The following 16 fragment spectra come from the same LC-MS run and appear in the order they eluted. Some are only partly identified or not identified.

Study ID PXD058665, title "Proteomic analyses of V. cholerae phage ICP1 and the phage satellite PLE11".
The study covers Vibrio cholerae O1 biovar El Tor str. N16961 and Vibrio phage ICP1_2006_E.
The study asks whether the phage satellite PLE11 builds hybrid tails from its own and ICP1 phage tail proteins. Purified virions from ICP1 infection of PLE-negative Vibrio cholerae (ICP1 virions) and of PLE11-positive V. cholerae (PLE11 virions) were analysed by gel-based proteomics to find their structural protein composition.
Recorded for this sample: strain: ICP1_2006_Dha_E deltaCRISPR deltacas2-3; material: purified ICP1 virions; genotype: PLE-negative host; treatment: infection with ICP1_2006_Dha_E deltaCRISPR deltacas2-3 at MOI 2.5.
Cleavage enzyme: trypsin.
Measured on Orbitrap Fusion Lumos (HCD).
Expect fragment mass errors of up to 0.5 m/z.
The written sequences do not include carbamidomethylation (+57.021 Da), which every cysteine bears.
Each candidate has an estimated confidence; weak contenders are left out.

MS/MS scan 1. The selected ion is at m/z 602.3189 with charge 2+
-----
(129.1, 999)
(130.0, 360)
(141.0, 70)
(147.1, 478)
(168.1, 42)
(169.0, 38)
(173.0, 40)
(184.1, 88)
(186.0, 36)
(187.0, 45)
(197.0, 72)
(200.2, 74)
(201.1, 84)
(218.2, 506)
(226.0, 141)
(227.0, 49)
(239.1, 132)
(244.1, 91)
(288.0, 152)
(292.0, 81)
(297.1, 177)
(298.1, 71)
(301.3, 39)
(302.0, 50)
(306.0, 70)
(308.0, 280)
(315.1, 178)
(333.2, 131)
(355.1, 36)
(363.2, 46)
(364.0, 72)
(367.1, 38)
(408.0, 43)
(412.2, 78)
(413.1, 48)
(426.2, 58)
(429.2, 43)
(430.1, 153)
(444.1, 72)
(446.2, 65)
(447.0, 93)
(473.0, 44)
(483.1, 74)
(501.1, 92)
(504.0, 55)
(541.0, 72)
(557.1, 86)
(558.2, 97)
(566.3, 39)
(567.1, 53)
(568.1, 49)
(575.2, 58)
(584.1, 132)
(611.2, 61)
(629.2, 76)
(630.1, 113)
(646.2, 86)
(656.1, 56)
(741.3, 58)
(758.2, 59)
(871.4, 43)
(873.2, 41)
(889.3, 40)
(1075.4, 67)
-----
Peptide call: KGEDKAEIDAK
Confidence in the match: high
Mass error: +7.4 ppm | Cleavages seen: 10 of 10
Fragment ions: 147.1 is y1, 218.2 is y2, 333.2 is y3, 446.2 is y4, 575.2 is y5, 288.0 is y5++, 646.2 is y6, 1075.4 is y10, 186.0 is b2, 315.1 is b3, 430.1 is b4, 558.2 is b5, 758.2 is b7, 129.1 is y1-H2O, 201.1 is y2-NH3, 429.2 is y4-NH3, 557.1 is y5-H2O, 168.1 is b2-H2O, 297.1 is b3-H2O, 412.2 is b4-H2O, 611.2 is b6-H2O, 741.3 is b7-NH3

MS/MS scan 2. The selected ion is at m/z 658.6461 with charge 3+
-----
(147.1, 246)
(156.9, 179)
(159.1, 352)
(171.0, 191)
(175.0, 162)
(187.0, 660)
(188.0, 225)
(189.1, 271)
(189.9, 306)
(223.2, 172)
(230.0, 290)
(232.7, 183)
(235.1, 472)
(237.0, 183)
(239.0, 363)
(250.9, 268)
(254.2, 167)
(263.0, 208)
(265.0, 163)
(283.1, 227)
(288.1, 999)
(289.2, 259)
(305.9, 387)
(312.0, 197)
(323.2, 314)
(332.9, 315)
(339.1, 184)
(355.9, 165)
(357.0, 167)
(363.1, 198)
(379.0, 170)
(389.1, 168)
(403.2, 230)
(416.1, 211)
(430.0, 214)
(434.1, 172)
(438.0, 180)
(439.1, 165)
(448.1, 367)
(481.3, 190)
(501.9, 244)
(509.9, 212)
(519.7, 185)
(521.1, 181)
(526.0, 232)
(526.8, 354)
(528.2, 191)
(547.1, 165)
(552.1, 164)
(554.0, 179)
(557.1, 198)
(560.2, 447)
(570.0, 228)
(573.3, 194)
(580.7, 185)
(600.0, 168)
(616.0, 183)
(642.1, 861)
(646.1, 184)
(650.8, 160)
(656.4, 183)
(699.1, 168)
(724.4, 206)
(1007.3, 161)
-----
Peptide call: MMGGTSYVAAEGKDKDWK
Confidence in the match: fairly high
Mass error: +7.2 ppm | Cleavages seen: 5 of 17
Fragment ions: 147.1 is y1, 332.9 is y2, 448.1 is y3, 263.0 is b2, 642.1 is b13++, 547.1 is b6-H2O, 235.1 is a2, 159.1 is immonium W

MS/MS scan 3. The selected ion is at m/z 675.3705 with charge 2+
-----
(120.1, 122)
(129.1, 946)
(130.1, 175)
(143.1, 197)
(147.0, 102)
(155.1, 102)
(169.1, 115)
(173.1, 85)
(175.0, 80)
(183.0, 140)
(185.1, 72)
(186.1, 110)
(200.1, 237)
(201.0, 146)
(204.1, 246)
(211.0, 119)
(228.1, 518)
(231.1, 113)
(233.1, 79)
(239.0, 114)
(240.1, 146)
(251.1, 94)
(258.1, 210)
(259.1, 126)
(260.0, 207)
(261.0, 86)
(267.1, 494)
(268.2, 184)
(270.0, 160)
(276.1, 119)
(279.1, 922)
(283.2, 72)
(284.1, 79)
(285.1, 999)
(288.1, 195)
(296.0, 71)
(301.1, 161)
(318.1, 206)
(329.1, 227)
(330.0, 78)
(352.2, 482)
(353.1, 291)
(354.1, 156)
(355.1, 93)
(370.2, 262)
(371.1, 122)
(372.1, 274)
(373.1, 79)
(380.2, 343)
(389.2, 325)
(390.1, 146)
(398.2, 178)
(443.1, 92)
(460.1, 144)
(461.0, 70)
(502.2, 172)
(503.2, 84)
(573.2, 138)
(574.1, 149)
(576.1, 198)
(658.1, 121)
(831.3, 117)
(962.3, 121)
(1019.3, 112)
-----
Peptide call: KFLMQEAIANGK
Confidence in the match: high
Mass error: +6.8 ppm | Cleavages seen: 6 of 11
Fragment ions: 147.0 is y1, 204.1 is y2, 318.1 is y3, 573.2 is y6, 352.2 is y7++, 276.1 is b2, 129.1 is y1-H2O, 301.1 is y3-NH3, 258.1 is b2-H2O, 831.3 is b7-NH3, 372.1 is b3-NH3 or y4-NH3, 389.2 is y4 or b3, 502.2 is y5 or b4-H2O, 120.1 is immonium F

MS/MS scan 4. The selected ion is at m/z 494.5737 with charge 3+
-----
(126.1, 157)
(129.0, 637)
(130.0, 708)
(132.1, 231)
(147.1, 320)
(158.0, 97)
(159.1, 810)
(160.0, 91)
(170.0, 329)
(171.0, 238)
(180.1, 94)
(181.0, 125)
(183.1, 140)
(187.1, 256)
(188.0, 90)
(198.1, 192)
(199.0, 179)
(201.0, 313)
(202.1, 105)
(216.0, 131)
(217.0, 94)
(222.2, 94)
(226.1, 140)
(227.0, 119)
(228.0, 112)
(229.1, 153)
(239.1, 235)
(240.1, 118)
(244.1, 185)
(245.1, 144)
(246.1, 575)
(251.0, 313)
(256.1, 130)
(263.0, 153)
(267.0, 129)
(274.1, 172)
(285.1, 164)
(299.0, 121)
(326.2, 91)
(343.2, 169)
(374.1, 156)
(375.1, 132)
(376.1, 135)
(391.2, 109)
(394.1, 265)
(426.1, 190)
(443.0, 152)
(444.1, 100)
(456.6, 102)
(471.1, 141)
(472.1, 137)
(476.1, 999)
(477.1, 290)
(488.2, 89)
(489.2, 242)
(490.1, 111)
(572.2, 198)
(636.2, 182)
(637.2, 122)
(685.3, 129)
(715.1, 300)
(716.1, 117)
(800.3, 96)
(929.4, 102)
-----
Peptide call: QSSWEDLM[Oxidation]DKVK
Confidence in the match: high
Mass error: +8.4 ppm | Cleavages seen: 6 of 11
Fragment ions: 147.1 is y1, 246.1 is y2, 374.1 is y3, 489.2 is y4, 636.2 is y5, 216.0 is b2, 129.0 is y1-H2O, 130.0 is y1-NH3, 229.1 is y2-NH3, 198.1 is b2-H2O, 159.1 is immonium W

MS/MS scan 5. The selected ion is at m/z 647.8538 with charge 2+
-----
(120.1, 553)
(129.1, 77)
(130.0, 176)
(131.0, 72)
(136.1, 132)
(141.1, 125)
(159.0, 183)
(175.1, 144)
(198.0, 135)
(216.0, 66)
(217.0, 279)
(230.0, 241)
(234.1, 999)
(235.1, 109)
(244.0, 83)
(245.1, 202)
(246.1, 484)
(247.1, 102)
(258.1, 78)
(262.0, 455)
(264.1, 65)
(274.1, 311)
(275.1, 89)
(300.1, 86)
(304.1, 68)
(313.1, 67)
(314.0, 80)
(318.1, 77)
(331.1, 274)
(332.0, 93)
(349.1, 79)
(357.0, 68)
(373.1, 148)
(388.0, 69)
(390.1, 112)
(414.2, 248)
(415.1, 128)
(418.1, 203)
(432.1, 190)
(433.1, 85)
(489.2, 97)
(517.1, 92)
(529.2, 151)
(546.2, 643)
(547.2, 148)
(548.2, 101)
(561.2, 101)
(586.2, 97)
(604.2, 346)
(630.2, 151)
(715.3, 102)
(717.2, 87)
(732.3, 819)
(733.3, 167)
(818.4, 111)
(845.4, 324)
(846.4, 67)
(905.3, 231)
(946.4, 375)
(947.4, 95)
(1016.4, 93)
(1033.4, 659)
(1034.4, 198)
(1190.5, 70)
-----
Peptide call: NFSTLWGVSRK
Confidence in the match: high
Mass error: +7.8 ppm | Cleavages seen: 7 of 10
Fragment ions: 390.1 is y3, 489.2 is y4, 546.2 is y5, 274.1 is y5++, 732.3 is y6, 845.4 is y7, 946.4 is y8, 1033.4 is y9, 517.1 is y9++, 262.0 is b2, 349.1 is b3, 905.3 is b8, 129.1 is y1-H2O, 130.0 is y1-NH3, 373.1 is y3-NH3, 529.2 is y5-NH3, 715.3 is y6-NH3, 1016.4 is y9-NH3, 244.0 is b2-H2O, 245.1 is b2-NH3, 331.1 is b3-H2O, 432.1 is b4-H2O, 234.1 is a2, 120.1 is immonium F, 159.0 is immonium W, 547.2 is y5 13C, 733.3 is y6 13C, 846.4 is y7 13C, 947.4 is y8 13C, 1034.4 is y9 13C

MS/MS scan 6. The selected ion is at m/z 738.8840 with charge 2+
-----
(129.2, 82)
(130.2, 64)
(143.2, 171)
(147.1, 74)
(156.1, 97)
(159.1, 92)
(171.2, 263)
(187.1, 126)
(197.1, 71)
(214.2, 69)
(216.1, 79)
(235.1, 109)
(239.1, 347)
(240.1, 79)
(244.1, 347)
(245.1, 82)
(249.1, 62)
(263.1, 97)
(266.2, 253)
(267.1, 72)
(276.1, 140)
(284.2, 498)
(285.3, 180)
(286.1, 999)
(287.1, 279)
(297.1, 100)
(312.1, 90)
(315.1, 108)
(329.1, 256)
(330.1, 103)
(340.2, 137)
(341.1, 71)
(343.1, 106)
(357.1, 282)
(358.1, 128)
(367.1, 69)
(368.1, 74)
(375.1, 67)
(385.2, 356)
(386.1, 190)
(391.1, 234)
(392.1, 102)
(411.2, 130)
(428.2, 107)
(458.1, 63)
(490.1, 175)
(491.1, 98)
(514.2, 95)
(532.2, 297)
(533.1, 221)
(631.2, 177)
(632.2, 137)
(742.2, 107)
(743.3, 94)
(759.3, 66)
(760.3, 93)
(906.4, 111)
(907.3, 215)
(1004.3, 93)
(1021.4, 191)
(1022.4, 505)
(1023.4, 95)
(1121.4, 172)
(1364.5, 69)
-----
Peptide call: LGDAVDFQVFTHK
Confidence in the match: high
Mass error: +8.5 ppm | Cleavages seen: 11 of 12
Fragment ions: 147.1 is y1, 284.2 is y2, 385.2 is y3, 532.2 is y4, 631.2 is y5, 759.3 is y6, 906.4 is y7, 1021.4 is y8, 171.2 is b2, 286.1 is b3, 357.1 is b4, 129.2 is y1-H2O, 266.2 is y2-H2O, 367.1 is y3-H2O, 368.1 is y3-NH3, 514.2 is y4-H2O, 742.2 is y6-NH3, 143.2 is a2, 329.1 is a4, 428.2 is a5

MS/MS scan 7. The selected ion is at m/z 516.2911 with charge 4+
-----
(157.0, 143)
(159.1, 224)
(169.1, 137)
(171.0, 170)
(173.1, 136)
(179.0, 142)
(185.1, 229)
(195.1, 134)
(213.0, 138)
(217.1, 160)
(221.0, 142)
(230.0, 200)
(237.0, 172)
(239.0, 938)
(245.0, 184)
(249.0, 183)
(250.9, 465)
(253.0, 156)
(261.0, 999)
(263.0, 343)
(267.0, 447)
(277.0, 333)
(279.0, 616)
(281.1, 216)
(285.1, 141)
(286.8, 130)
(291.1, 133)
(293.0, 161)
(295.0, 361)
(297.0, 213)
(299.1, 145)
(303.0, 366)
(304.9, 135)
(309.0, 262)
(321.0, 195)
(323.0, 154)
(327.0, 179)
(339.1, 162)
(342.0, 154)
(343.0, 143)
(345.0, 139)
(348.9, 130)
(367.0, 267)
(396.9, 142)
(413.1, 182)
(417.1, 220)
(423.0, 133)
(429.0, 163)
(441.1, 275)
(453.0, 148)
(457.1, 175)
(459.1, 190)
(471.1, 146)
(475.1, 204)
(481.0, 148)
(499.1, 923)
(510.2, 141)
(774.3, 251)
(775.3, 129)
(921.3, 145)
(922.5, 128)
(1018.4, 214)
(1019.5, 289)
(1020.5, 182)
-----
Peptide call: TGAINTTTAVNPFSVLATKR
Confidence in the match: fairly high
Mass error: +6.5 ppm | Cleavages seen: 6 of 19
Fragment ions: 303.0 is y2, 475.1 is y4, 774.3 is y7, 921.3 is y8, 1018.4 is y9, 230.0 is b3, 285.1 is y2-H2O, 775.3 is y7 13C

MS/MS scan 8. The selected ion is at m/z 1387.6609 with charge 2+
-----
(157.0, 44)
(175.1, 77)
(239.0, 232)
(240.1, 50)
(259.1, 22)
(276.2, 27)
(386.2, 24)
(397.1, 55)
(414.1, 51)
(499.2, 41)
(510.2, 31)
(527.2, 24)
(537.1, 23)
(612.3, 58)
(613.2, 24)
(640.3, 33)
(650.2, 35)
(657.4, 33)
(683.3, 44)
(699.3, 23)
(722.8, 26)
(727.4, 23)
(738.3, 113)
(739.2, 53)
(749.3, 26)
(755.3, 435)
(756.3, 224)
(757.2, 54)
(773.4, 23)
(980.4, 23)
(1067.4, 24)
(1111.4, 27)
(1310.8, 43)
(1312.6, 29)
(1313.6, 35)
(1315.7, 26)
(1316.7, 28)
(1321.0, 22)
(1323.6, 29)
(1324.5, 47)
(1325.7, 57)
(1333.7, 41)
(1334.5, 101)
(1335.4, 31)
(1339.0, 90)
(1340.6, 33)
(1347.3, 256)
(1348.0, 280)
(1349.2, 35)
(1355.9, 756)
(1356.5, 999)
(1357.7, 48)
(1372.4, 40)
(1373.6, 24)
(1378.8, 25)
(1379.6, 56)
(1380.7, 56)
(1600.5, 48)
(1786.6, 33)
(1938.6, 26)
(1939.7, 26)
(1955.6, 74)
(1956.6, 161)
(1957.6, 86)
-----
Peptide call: RQEIIDSMGENNGFTSM[Oxidation]VVLCTTR
Confidence in the match: fairly high
Mass error: +8.6 ppm | Cleavages seen: 9 of 23
Fragment ions: 175.1 is y1, 276.2 is y2, 537.1 is y4, 650.2 is y5, 749.3 is y6, 414.1 is b3, 527.2 is b4, 640.3 is b5, 755.3 is b6, 157.0 is y1-H2O, 259.1 is y2-NH3, 1312.6 is y11-H2O, 1313.6 is y11-NH3, 397.1 is b3-NH3, 510.2 is b4-NH3, 738.3 is b6-NH3, 386.2 is a3, 499.2 is a4, 612.3 is a5, 727.4 is a6, 1378.8 is prec-H2O++, 739.2 is b6-NH3 13C, 756.3 is b6 13C

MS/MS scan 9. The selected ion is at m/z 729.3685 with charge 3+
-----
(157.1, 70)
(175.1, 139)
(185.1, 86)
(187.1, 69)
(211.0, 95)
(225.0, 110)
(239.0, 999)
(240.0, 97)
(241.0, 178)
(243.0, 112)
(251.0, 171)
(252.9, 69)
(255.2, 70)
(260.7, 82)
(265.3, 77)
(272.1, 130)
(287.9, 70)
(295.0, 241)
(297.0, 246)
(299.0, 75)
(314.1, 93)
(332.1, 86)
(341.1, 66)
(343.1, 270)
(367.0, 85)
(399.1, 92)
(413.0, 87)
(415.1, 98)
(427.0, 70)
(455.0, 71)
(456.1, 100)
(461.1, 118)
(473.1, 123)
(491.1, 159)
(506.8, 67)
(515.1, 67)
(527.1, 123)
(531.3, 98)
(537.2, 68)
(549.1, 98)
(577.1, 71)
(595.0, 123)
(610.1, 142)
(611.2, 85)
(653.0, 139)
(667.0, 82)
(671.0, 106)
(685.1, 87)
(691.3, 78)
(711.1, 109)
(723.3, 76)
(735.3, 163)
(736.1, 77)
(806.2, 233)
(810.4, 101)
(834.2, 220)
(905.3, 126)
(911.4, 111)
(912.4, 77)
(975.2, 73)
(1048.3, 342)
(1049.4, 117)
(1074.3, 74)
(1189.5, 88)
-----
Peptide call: ARMGDFGVVDYTSLM[Oxidation]ALAPR
Confidence in the match: high
Mass error: +8.1 ppm | Cleavages seen: 9 of 19
Fragment ions: 175.1 is y1, 272.1 is y2, 343.1 is y3, 456.1 is y4, 527.1 is y5, 531.3 is b5, 735.3 is b7, 834.2 is b8, 1048.3 is b10, 157.1 is y1-H2O, 211.0 is b2-NH3, 341.1 is b3-H2O, 399.1 is b4-NH3, 691.3 is b13-H2O++, 905.3 is a9 or y17-H2O++, 723.3 is prec-H2O+++, 736.1 is b7 13C, 1049.4 is b10 13C

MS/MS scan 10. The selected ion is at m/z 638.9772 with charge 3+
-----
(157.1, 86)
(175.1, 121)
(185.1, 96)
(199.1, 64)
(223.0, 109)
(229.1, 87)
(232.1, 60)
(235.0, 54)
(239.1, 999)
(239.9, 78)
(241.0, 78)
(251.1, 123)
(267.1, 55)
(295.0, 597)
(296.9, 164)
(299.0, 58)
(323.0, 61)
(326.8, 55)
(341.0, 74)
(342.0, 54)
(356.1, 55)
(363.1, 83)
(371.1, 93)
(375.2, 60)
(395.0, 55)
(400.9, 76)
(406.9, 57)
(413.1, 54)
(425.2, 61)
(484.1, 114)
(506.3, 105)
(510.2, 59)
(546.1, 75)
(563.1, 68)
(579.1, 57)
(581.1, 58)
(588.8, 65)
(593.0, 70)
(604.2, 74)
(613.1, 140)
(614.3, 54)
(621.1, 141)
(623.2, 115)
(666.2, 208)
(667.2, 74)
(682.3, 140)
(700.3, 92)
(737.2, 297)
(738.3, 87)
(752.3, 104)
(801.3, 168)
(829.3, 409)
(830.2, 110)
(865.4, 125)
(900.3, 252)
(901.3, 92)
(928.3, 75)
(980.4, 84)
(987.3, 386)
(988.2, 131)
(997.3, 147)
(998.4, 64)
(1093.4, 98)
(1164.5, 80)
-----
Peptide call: RDVIESEVSYACMVTR
Confidence in the match: high
Mass error: +6.4 ppm | Cleavages seen: 12 of 15
Fragment ions: 175.1 is y1, 375.2 is y3, 506.3 is y4, 666.2 is y5, 737.2 is y6, 900.3 is y7, 987.3 is y8, 371.1 is b3, 484.1 is b4, 613.1 is b5, 700.3 is b6, 829.3 is b7, 928.3 is b8, 682.3 is b6-H2O, 801.3 is a7, 614.3 is b5 13C, 667.2 is y5 13C, 738.3 is y6 13C, 830.2 is b7 13C, 901.3 is y7 13C, 988.2 is y8 13C

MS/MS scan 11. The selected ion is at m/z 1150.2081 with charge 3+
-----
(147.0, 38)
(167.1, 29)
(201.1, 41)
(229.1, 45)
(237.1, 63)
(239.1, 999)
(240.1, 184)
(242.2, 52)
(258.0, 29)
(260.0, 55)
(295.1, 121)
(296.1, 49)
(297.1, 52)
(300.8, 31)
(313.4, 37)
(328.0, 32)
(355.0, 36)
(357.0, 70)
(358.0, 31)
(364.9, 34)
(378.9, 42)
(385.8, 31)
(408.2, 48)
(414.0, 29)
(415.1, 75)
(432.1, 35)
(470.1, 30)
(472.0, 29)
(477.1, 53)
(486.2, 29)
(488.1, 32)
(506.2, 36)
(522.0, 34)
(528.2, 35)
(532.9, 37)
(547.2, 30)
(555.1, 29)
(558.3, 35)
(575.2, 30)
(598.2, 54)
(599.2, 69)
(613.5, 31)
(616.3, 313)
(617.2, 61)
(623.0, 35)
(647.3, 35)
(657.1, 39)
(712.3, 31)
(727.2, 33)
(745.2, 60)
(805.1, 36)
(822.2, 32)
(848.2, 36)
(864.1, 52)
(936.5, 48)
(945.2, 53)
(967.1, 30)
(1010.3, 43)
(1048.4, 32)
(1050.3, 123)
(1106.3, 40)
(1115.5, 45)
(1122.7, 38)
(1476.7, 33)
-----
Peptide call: TYNSGSVLSNWNGIDLAEGYQSM[Oxidation]SIEPSGDLK
Confidence in the match: fairly high
Mass error: +7.2 ppm | Cleavages seen: 7 of 31
Fragment ions: 147.0 is y1, 432.1 is y4, 616.3 is y6, 745.2 is y7, 945.2 is y9, 378.9 is b3, 822.2 is b8, 357.0 is y3-H2O, 414.0 is y4-H2O, 415.1 is y4-NH3, 598.2 is y6-H2O, 599.2 is y6-NH3, 727.2 is y7-H2O, 617.2 is y6 13C

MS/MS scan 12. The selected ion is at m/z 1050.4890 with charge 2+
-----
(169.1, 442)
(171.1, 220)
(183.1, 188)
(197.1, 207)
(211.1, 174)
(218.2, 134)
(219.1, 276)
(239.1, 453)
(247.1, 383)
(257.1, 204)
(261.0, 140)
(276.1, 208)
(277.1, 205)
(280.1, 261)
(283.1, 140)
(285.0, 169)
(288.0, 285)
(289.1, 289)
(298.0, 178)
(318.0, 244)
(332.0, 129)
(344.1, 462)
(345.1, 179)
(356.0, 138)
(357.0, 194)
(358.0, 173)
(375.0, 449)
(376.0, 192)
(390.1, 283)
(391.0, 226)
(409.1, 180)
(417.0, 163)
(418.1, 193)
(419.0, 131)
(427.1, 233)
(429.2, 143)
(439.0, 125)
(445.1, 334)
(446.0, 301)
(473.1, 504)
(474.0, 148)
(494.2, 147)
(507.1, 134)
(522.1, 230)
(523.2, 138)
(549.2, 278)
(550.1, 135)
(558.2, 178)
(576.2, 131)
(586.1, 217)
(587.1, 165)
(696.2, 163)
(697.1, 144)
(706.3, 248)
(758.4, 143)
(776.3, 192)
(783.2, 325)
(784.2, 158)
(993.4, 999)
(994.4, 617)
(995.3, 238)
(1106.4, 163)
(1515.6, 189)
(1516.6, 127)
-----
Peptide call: DMAGM[Oxidation]PVM[Oxidation]ELPLSFMEAAK
Confidence in the match: high
Mass error: +8.9 ppm | Cleavages seen: 12 of 18
Fragment ions: 218.2 is y2, 289.1 is y3, 418.1 is y4, 549.2 is y5, 696.2 is y6, 783.2 is y7, 993.4 is y9, 1106.4 is y10, 247.1 is b2, 318.0 is b3, 375.0 is b4, 522.1 is b5, 357.0 is b4-H2O, 219.1 is a2, 550.1 is y5 13C, 784.2 is y7 13C

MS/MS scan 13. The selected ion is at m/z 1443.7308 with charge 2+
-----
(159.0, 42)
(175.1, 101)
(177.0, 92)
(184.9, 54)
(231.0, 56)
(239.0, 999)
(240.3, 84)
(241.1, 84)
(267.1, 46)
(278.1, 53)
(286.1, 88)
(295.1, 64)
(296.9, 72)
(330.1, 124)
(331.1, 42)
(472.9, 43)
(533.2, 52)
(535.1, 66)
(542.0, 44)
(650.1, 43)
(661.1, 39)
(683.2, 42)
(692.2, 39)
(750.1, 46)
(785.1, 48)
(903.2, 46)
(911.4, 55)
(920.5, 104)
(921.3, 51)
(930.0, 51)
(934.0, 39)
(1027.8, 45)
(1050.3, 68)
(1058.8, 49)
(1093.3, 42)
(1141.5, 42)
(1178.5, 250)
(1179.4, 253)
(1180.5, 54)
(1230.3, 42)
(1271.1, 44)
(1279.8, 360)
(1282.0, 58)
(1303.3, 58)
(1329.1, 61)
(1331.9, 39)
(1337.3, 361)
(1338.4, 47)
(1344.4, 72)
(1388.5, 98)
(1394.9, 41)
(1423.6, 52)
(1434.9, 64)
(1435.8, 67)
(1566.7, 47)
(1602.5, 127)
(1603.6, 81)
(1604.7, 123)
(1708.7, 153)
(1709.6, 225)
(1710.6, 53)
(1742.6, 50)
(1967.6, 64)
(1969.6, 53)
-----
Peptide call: VDDVTEIEQVRPLVDEEFINGWQR
Confidence in the match: fairly high
Mass error: +9.5 ppm | Cleavages seen: 6 of 23
Fragment ions: 175.1 is y1, 920.5 is y7, 1178.5 is y9, 1602.5 is y13, 1179.4 is y19++, 330.1 is b3, 1708.7 is b15, 286.1 is y2-NH3, 1434.9 is prec-H2O++, 159.0 is immonium W, 921.3 is y7 13C, 1603.6 is y13 13C

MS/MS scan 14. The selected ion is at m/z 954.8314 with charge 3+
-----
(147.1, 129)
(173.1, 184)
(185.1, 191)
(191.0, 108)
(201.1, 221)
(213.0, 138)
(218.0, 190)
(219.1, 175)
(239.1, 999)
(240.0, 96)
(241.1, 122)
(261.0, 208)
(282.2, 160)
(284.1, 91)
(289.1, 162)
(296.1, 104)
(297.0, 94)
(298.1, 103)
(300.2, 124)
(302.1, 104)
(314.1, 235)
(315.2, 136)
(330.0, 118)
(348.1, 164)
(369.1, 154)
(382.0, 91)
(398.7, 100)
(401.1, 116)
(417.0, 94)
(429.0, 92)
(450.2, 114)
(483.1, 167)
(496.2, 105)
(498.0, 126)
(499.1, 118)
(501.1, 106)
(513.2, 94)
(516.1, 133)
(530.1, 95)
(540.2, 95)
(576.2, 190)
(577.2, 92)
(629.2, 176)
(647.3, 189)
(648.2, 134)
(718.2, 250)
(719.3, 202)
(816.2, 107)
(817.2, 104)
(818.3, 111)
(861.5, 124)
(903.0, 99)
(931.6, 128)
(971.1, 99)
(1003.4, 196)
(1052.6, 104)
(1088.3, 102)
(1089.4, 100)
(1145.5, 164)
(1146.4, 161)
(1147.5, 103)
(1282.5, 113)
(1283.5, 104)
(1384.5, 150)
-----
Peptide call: LSMESVLVTVTATM[Oxidation]THGSALVAAGTEAAK
Confidence in the match: low
Could also be: LSM[Oxidation]ESVLVTVTATMTHGSALVAAGTEAAK, very low
These differ only in where the modification sits.
Fragment ions, assuming the first: 147.1 is y1, 218.0 is y2, 289.1 is y3, 576.2 is y6, 718.2 is y8, 1145.5 is y13, 1282.5 is y14, 201.1 is b2, 931.6 is b18++, 401.1 is y4-NH3, 314.1 is b3-H2O, 173.1 is a2, 501.1 is y5-H2O or y11++, 647.3 is y7 or b6, 577.2 is y6 13C, 1283.5 is y14 13C

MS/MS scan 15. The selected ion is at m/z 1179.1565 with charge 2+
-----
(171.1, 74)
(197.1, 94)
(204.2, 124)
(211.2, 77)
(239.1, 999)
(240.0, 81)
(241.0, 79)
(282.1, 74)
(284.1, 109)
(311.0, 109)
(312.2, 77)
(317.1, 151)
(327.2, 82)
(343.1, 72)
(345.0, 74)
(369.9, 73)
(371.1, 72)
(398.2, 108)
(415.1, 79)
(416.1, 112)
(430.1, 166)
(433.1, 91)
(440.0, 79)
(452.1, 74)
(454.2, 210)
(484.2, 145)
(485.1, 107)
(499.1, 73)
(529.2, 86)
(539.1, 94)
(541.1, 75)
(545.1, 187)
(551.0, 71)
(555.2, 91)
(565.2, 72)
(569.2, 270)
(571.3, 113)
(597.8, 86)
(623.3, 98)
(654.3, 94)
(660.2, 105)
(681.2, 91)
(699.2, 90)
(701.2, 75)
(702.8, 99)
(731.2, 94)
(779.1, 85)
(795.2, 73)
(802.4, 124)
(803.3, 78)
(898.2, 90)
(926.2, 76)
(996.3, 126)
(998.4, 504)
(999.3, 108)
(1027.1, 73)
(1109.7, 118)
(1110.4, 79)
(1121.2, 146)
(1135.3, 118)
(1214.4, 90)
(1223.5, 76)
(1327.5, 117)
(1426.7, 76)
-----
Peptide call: VASSALSTLTVLTDPVAADDLLGK
Confidence in the match: high
Mass error: +10.5 ppm | Cleavages seen: 15 of 23
Fragment ions: 204.2 is y2, 317.1 is y3, 430.1 is y4, 545.1 is y5, 660.2 is y6, 731.2 is y7, 802.4 is y8, 998.4 is y10, 1214.4 is y12, 1327.5 is y13, 1426.7 is y14, 171.1 is b2, 345.0 is b4, 416.1 is b5, 529.2 is b6, 327.2 is b4-H2O, 398.2 is b5-H2O, 699.2 is b8-H2O, 803.3 is y8 13C, 999.3 is y10 13C

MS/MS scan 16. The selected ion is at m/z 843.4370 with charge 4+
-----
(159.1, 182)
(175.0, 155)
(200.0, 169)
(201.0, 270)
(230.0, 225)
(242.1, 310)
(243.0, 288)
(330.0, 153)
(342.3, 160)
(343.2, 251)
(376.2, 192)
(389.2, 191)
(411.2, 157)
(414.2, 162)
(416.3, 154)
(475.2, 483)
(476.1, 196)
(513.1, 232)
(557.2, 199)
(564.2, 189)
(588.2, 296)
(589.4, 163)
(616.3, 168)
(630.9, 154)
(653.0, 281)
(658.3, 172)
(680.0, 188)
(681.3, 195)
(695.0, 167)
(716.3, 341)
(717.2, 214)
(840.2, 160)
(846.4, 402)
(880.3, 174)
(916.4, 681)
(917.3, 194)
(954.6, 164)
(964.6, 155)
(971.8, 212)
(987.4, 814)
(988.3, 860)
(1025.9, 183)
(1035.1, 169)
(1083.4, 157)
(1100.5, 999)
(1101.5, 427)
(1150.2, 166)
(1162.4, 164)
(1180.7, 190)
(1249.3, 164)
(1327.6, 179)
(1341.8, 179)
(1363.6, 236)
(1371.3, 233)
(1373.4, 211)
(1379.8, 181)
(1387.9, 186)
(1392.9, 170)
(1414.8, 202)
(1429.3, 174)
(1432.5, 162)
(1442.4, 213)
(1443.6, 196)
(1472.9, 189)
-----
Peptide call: SATFSVTYDQTATTVELLDNIIAAEQIVNSR
Confidence in the match: fairly high
Mass error: +7.4 ppm | Cleavages seen: 11 of 30
Fragment ions: 175.0 is y1, 376.2 is y3, 475.2 is y4, 588.2 is y5, 716.3 is y6, 916.4 is y8, 987.4 is y9, 1100.5 is y10, 1327.6 is y12, 159.1 is b2, 1373.4 is b13, 242.1 is b3-H2O, 1083.4 is y10-NH3 or b10-NH3, 917.3 is y8 13C, 1101.5 is y10 13C